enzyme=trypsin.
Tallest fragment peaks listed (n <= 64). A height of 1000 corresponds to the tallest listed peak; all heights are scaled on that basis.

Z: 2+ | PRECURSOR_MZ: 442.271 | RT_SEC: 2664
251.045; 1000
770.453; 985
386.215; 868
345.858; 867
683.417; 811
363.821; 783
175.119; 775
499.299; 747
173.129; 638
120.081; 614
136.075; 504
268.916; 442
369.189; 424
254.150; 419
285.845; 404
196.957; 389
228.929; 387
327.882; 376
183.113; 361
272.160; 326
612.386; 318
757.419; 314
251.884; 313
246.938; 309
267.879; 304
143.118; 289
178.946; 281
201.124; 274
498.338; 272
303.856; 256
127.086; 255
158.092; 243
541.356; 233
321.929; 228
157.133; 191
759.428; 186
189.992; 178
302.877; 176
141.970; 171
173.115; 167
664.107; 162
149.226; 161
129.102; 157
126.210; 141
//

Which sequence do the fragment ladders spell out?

For the precursor at m/z 442.271 in charge state 2+, the neutral mass is 882.527 Da.

With water plus a proton (19.018) as the starting point, the y ladder from the C-terminus reads:
y1 175.119: +156.101 = R
y3 386.215: +211.096 = a gap (could be N + P, in either order)
y4 499.299: +113.084 = L/I
y5 612.386: +113.087 = L/I
y6 683.417: +71.031 = A
y7 770.453: +87.036 = S
Delta (MH+ - last y): 113.08 = L/I

From the N-terminus, the b series, with one proton (1.007) as its origin:
b2 201.124: +200.117 = a gap (could be L/I + S, or T + V, in either order)
b3 272.160: +71.036 = A

Combined: LSALL[gap 211.096]R. These steps give only the mass of each gap. L stands for leucine or isoleucine, which have the same mass.

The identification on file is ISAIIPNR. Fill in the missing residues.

- PN: calculated 211.096, observed 211.096
The whole peptide comes to 882.529 Da, against 882.527 measured.

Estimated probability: 90%
Next best: LSALLPNR (10%)
Fragment ions, taking the likeliest candidate: 175.119 is y1; 386.215 is y3; 499.299 is y4; 612.386 is y5; 683.417 is y6; 770.453 is y7; 201.124 is b2; 272.160 is b3; 158.092 is y1-NH3; 369.189 is y3-NH3; 183.113 is b2-H2O; 254.150 is b3-H2O; 173.129 is a2